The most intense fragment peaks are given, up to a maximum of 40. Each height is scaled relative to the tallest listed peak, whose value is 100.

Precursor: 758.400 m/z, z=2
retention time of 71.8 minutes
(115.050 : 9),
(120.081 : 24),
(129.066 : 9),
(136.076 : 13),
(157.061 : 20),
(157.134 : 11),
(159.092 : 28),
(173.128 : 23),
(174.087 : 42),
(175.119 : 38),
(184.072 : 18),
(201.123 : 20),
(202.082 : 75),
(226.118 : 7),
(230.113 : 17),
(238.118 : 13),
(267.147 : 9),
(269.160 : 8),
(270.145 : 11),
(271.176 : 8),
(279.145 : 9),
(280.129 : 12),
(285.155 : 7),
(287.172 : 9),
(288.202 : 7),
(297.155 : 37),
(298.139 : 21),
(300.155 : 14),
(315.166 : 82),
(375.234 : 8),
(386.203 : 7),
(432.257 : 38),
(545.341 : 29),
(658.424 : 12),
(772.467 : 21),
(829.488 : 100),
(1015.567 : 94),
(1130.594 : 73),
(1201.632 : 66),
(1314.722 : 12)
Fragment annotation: 829.488 = y8, 1015.567 = y9, 315.166 = b3, 202.082 = b2, 1130.594 = y10, 1201.632 = y11, 174.087 = a2, 175.119 = y1, 432.257 = y4, 297.155 = b3-H2O, 545.341 = y5, 159.092 = W immonium, 173.128 = int(SL-CO), 298.139 = b3-NH3, 772.467 = y7, 201.123 = int(SL), 184.072 = b2-H2O, 300.155 = int(LAD), 658.424 = y6, 1314.722 = y12, 287.172 = a3, 375.234 = y3, 271.176 = y2-NH3, 386.203 = b4, 285.155 = int(GNL), 288.202 = y2
Putative IDs:
1. NSLADWGNLLGSIR, 99%
Theoretical neutral mass: 1514.7841 Da
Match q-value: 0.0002
Neutral mass: 1514.785 Da
Order not fixed by the main ion series: N1-S2

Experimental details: Sample: Synechococcus elongatus PCC 7942 = FACHB-805. Digestion enzyme: trypsin. Run on Q Exactive.